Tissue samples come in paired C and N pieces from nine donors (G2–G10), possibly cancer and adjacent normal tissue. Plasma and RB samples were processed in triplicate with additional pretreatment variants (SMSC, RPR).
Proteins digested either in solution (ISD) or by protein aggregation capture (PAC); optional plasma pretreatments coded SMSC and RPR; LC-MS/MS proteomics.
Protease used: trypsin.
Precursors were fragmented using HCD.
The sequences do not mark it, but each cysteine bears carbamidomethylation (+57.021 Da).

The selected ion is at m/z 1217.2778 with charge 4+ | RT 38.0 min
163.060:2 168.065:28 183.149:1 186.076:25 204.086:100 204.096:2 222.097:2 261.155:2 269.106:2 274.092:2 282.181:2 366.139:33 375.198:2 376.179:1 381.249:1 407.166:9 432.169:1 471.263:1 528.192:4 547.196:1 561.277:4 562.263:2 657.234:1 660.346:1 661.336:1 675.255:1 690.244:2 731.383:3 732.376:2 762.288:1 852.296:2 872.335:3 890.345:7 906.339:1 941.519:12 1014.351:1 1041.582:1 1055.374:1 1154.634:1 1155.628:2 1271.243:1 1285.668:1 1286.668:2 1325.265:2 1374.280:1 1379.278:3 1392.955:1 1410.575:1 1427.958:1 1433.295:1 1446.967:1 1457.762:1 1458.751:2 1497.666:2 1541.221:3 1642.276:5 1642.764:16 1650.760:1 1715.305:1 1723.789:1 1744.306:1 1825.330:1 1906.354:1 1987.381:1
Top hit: unassigned
Observed mass: 4865.082 Da